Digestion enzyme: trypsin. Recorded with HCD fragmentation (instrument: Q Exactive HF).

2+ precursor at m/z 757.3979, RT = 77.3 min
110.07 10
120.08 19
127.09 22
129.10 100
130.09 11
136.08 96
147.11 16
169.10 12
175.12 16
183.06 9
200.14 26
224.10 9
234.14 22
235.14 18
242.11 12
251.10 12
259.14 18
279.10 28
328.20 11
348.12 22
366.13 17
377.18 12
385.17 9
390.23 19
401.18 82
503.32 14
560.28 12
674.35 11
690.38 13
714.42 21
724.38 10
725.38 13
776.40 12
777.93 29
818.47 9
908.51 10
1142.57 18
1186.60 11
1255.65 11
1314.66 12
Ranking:
#1 AKQDYYEILGVSK 0.99
Formula: C69H108N16O22
Precursor error: -0.8 ppm
Matched intensity: 42%
Bond coverage: 7 of 12
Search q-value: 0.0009
Precursor neutral mass: 1512.781 Da
Residues whose order the peaks leave open: A1-K2, D4-Y5, Y6-I8, G10-V11
Matched peaks:
mz,ion
129.10,y1-H2O
130.09,y1-NH3
136.08,immonium Y
147.11,y1
200.14,b2
234.14,y2
328.20,b3
390.23,y4
503.32,y5
908.51,y8
1186.60,y10
1314.66,y11